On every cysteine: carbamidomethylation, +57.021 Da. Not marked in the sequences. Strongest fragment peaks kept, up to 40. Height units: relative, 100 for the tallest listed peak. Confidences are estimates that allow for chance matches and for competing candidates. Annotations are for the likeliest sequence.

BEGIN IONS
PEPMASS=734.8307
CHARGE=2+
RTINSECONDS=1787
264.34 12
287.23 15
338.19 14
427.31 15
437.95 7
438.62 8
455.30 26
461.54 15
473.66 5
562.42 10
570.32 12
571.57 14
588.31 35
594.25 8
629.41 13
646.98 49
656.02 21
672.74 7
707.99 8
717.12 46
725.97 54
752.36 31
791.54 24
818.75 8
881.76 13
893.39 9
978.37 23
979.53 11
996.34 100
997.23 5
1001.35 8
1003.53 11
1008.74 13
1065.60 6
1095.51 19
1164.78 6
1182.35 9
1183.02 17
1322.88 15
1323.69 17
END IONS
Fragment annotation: {"461.54": "y4", "562.42": "y5", "752.36": "y6", "996.34": "y8", "1095.51": "y9", "656.02": "y11^2", "287.23": "b3", "588.31": "b6", "717.12": "b7", "1008.74": "b9", "1065.60": "b10", "1322.88": "b12", "1164.78": "y10-18", "646.98": "y11-18^2", "455.30": "b5-18", "570.32": "b6-18", "725.97": "prec-18^2", "997.23": "y8 13C"}
Possible peptides:
1. SAQSVDEW[Trp->Kynurenin]TGEQK (prob. 0.90)
Elemental formula: C60H93N17O26; Monoisotopic mass: 1467.6478 Da; Explained intensity: 65%; Bond coverage: 10 of 12; Source protein: Fe-S cluster assembly factor HCF101, chloroplastic (HCF101, Q6STH5); Protein positions: 463-475; Taxon: Arabidopsis thaliana; Measured neutral mass: 1467.647 Da; Order taken from the database: S1-A2, E11-Q12

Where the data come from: This sample is of Arabidopsis thaliana origin. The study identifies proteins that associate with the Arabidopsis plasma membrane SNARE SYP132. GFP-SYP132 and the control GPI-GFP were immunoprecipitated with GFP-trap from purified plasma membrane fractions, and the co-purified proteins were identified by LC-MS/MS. Experimental condition: material: plasma membrane fraction, GFP-trap co-immunoprecipitate. The enzyme used for digestion was trypsin. The instrument was LTQ Orbitrap Elite, and the fragmentation method was CID. Fragments were measured at unit resolution, so match them within 0.5 m/z.